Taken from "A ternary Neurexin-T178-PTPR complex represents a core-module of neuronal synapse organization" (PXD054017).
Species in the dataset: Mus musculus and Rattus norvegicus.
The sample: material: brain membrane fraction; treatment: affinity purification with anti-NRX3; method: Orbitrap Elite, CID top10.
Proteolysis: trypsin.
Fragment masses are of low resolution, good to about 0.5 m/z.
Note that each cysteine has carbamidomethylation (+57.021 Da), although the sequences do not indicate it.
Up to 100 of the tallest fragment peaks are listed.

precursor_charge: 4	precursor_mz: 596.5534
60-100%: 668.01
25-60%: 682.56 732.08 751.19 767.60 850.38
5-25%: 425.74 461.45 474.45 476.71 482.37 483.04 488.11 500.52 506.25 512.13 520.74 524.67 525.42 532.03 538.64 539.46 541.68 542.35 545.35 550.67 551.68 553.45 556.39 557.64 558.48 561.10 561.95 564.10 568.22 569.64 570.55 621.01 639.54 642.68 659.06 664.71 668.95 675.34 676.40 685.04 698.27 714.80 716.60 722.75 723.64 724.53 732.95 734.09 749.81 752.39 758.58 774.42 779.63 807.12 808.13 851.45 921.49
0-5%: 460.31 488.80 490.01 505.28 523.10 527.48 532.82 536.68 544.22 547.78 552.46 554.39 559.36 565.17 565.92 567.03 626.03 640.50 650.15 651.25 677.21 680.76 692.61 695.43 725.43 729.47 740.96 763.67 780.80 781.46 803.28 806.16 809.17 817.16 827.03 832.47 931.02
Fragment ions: 474.45 = y8++, 639.54 = y11++, 668.01 = y12++, 732.08 = y13++, 682.56 = y19+++, 523.10 = b6+, 751.19 = b8+, 921.49 = b10+, 767.60 = y14++ or b16++, 850.38 = y7+ or b9+, 752.39 = b8+ M+1
Assignment: SPGPPSPMVAQGTQTPHRPSTPR - 99%
Mods: none
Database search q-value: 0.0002
Organism: Mus musculus